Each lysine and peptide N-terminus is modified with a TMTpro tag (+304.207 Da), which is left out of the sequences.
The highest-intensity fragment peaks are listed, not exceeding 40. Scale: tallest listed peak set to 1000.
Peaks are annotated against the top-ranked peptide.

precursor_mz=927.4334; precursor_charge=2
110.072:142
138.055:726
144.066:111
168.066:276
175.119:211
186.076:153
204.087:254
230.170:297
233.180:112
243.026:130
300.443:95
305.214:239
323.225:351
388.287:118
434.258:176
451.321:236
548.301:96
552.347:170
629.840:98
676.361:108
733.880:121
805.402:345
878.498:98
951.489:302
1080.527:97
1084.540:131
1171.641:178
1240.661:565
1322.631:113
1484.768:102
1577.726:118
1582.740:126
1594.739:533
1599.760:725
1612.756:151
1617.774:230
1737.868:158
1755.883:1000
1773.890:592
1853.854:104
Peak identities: b1 (434.26), b2 (548.30), b3 (676.36), b4 (805.40), b7 (1171.64), y9-H3PO4 (951.49), y10-H3PO4 (1080.53), y12-H3PO4 (1322.63), b8-H3PO4 (1240.66), b10-H3PO4++ (733.88), precursor (1853.85), cleaved tag (305.21)
Likeliest peptide: ENQEPLRS(+79.97)PEVGD
Confidence: 99%
Elemental formula: C68[13C]7H122N19[15N]2O31P | Mass error: -0.3 ppm | Matched intensity: 25% | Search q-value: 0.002 | From protein: Nestin (NES, P48681) | Protein positions: 673-685 | Observed mass: 1852.852 Da | Stretches of unproven order: P5-R7, S8-D13

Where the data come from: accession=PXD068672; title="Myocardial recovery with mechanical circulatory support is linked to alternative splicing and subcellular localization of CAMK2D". Source organism: Homo sapiens. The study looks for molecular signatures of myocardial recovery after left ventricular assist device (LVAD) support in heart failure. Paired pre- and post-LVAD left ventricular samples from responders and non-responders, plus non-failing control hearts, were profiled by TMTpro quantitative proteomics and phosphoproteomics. Experimental condition: material: left ventricular myocardium. Digestion: trypsin. Measurements were performed with Q Exactive HF-X as the instrument. Fragment peaks have been charge-reduced to 1+ wherever their charge could be determined.